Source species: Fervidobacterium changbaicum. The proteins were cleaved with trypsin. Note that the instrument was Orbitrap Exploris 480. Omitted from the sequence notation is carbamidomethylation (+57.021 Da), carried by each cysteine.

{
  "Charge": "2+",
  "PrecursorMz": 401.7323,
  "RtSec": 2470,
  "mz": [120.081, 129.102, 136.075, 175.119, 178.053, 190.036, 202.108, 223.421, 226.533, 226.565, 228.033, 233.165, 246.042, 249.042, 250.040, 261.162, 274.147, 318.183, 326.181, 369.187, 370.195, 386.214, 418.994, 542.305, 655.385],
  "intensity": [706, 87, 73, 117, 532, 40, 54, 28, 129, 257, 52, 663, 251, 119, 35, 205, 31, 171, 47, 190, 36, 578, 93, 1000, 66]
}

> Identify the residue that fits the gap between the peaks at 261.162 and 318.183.
Gap: 57.021 | Match: glycine (G) | Residue mass: 57.021

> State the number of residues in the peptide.
8 amino acid residues.

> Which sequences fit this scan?
  FIGVPGGR	almost certain

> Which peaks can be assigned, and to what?
imm(F) 120.081, y1 175.119, a2 233.165, b2 261.162, b3 318.183, y4-NH3 369.187, y4 386.214, y6 542.305, y7 655.385